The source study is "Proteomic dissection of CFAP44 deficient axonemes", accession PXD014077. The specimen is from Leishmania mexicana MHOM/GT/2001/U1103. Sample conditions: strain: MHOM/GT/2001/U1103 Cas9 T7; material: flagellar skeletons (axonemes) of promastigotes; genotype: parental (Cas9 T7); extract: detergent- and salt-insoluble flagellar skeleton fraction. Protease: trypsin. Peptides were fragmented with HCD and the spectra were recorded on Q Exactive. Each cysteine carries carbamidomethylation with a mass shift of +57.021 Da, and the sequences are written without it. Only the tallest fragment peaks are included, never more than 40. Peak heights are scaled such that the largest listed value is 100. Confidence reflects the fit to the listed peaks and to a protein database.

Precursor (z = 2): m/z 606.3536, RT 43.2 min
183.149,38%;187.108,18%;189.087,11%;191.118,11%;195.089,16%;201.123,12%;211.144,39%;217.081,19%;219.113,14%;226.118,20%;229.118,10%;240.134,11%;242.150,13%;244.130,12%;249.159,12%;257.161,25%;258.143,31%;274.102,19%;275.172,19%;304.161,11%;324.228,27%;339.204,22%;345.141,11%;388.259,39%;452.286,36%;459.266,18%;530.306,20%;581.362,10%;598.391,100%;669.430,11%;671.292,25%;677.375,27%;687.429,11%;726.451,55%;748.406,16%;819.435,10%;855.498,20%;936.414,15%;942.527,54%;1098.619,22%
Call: IGVSEGAPLLQK
Reliability: high, 99%
Lower-ranked matches: nothing close
Modifications: none
Calculated monoisotopic mass: 1210.6921 Da
Precursor error: +0.4 ppm
Explained intensity: 74%
Bonds covered: 8 of 11
Protein: Galactose oxidase, central domain family protein (LMXM_23_1640, E9AW66)
Residues whose order the peaks leave open: G2-V3, P8-L9, Q11-K12
Ions assigned:
183.149,38% [PL-CO internal];187.108,18% [VS internal];189.087,11% [SE-CO internal];191.118,11% [?];195.089,16% [?];201.123,12% [?];211.144,39% [PL internal];217.081,19% [SE internal];219.113,14% [?];226.118,20% [GAP internal];229.118,10% [?];240.134,11% [?];242.150,13% [LQ internal];244.130,12% [GVS internal];249.159,12% [?];257.161,25% [y2-H2O];258.143,31% [y2-NH3];274.102,19% [SEG internal];275.172,19% [y2];304.161,11% [?];324.228,27% [PLL internal];339.204,22% [b4-H2O];345.141,11% [SEGA internal];388.259,39% [y3];452.286,36% [PLLQ internal];459.266,18% [?];530.306,20% [?];581.362,10% [y5-NH3];598.391,100% [y5];669.430,11% [y6];671.292,25% [?];677.375,27% [?];687.429,11% [?];726.451,55% [y7];748.406,16% [?];819.435,10% [?];855.498,20% [y8];936.414,15% [?];942.527,54% [y9];1098.619,22% [y11]